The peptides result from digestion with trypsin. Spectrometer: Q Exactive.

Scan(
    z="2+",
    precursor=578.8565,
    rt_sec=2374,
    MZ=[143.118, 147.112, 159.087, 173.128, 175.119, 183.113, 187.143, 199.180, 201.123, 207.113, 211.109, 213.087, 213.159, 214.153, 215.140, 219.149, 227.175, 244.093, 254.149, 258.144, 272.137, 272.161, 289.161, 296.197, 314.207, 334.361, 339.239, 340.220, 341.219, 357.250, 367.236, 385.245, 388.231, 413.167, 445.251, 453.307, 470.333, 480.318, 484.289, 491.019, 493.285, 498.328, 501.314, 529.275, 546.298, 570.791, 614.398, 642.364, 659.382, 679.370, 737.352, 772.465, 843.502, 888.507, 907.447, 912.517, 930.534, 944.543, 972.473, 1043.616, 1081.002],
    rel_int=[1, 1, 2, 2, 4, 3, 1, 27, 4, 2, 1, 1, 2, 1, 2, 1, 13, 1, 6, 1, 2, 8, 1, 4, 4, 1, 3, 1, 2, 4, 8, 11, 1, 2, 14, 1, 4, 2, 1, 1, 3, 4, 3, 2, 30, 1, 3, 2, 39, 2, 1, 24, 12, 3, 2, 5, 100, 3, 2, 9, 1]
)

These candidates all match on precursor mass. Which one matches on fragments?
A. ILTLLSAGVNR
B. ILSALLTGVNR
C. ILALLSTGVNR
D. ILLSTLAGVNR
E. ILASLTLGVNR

B; ILSALLTGVNR.

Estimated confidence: secure, 99%
Ions assigned: 175.119 [y1]; 289.161 [y2]; 388.231 [y3]; 445.251 [y4]; 546.298 [y5]; 659.382 [y6]; 772.465 [y7]; 843.502 [y8]; 930.534 [y9]; 1043.616 [y10]; 227.175 [b2]; 314.207 [b3]; 385.245 [b4]; 498.328 [b5]; 272.137 [y2-NH3]; 529.275 [y5-NH3]; 912.517 [y9-H2O]; 296.197 [b3-H2O]; 367.236 [b4-H2O]; 480.318 [b5-H2O]; 199.180 [a2]; 357.250 [a4]; 470.333 [a5]; 173.128 [LS-CO internal]; 183.113 [LS-H2O internal]; 187.143 [LT-CO internal]; 201.123 [LS internal]; 215.140 [LT internal]; 254.149 [LSA-H2O internal]; 258.144 [TGV internal]; 272.161 [LSA internal]